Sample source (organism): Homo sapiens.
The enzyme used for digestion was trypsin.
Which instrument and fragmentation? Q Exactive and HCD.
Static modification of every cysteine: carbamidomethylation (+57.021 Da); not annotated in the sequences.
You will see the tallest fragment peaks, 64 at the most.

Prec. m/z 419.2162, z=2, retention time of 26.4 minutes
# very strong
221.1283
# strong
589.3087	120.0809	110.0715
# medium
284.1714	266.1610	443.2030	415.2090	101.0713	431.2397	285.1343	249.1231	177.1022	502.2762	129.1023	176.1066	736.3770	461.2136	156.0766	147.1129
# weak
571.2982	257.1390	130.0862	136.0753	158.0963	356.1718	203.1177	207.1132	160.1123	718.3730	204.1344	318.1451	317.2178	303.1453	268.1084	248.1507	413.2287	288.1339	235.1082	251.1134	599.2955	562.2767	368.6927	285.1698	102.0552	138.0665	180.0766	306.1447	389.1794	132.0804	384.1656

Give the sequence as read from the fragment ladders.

For the precursor at m/z 419.2162 in charge state 2+, the neutral mass is 836.418 Da.

y ladder as read from the C-terminus, with water plus a proton (19.018) as the base:
y1 147.1129: +128.0951 = K
y2 284.1714: +137.0585 = H
y3 431.2397: +147.0683 = F
y4 502.2762: +71.0365 = A
y5 589.3087: +87.0325 = S
y6 736.3770: +147.0683 = F
End of the y ladder to MH+: 101.05 = T

Peptide match TFSAFHK; calc. mass 836.418 Da.

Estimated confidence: near certain
Peaks accounted for:
mz,ion
147.1129,y(1)
284.1714,y(2)
431.2397,y(3)
502.2762,y(4)
589.3087,y(5)
736.3770,y(6)
368.6927,y(6)++
249.1231,b(2)
129.1023,y(1)-H2O
130.0862,y(1)-NH3
266.1610,y(2)-H2O
413.2287,y(3)-H2O
571.2982,y(5)-H2O
718.3730,y(6)-H2O
318.1451,b(3)-H2O
389.1794,b(4)-H2O
221.1283,a(2)
207.1132,int FS-CO
235.1082,int FS
257.1390,int FH-CO
285.1343,int FH
288.1339,int FSA-H2O
306.1447,int FSA
356.1718,int AFH
443.2030,int SAFH
110.0715,Imm-H
120.0809,Imm-F